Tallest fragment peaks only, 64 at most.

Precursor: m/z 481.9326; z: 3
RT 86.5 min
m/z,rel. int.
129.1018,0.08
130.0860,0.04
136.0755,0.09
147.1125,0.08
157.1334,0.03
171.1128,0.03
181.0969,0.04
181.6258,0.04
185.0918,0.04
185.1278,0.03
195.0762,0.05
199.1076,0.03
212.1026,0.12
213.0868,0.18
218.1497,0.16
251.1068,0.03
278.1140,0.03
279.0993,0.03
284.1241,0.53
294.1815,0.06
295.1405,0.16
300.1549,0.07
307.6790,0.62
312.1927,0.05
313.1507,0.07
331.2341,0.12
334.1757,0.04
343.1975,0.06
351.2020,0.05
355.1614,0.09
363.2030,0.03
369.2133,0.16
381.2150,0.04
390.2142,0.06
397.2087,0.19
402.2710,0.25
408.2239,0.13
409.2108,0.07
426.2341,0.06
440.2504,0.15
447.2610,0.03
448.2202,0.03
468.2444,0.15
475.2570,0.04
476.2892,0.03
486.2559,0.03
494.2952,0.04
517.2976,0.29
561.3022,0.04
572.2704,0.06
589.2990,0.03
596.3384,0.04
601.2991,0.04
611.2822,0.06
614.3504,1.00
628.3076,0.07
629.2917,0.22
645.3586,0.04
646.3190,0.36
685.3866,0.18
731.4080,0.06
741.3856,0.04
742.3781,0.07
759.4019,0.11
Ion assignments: y(1)+ +K (147.1125), y(2)+ +A (218.1497), y(3)+ +L (331.2341), y(4)+ +A (402.2710), y(5)+ +D (517.2976), y(6)+ +P (614.3504), y(6)++ (307.6790), y(7)+ +A (685.3866), y(7)++ (343.1975), b(2)+ +NP (212.1026), b(3)+ +T (313.1507), b(4)+ +L (426.2341), b(5)+ +Y (589.2990), b(6)+ +G (646.3190), b(7)+ +L (759.4019), y(1)-H2O+ (129.1018), y(1)-NH3+ (130.0860), y(6)-H2O+ (596.3384), b(2)-NH3+ (195.0762), b(3)-H2O+ (295.1405), b(4)-H2O+ (408.2239), b(4)-NH3+ (409.2108), b(5)-NH3+ (572.2704), b(6)-H2O+ (628.3076), b(6)-NH3+ (629.2917), b(7)-H2O+ (741.3856), b(7)-NH3+ (742.3781), a(5)+ (561.3022), a(7)+ (731.4080), LA-CO internal (157.1334), GL internal (171.1128), PT-H2O internal (181.0969), PD-CO internal (185.0918), LA internal (185.1278), PT internal (199.1076), PD internal (213.0868), APD internal (284.1241), PTL-H2O internal (294.1815), DAL internal (300.1549), PTL internal (312.1927), LYG internal (334.1757), APDA internal (355.1614), LAPD internal (397.2087), LYGL internal (447.2610), PDALA internal (468.2444), PTLY internal (475.2570), PTLYGL internal (645.3586), Imm-Y (136.0755)
Interpretation: NPTLYGLAPDALAK (confidence 0.99)
Mass error: -0.7 ppm; Explained intensity: 88%; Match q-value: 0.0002; Measured neutral mass: 1442.776 Da; Order not fixed by the main ion series: N1-P2

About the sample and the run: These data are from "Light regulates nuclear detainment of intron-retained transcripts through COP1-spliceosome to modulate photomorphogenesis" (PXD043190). The sample was obtained from Arabidopsis thaliana. Sample conditions: genotype: DCS3 overexpression (HA tag); treatment: immunoprecipitation bait DCS3 (HA tag). Proteolysis was carried out with trypsin. Note that the data were acquired on Orbitrap Fusion with HCD fragmentation.